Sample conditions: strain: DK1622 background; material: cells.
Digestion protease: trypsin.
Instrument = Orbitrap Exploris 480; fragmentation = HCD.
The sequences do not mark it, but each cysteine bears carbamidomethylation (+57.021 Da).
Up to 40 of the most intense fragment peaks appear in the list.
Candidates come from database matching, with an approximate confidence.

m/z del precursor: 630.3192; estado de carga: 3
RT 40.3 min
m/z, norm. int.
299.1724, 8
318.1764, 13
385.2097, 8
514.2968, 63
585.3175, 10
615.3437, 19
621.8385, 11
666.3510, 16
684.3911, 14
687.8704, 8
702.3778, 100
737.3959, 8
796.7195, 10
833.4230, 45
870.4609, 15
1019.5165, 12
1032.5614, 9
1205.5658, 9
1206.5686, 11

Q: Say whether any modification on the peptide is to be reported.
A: No, none.

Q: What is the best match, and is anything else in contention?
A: AALESLVGEWMSTPLER [high, 99%]

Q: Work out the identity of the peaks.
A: 702.3778 y6; 514.2968 y4; 833.4230 y7; 615.3437 y5; 870.4609 b9; 684.3911 b7; 1019.5165 y8; 1206.5686 y10 iso1; 585.3175 b6; 1205.5658 y10; 385.2097 b4; 299.1724 y5-H2O++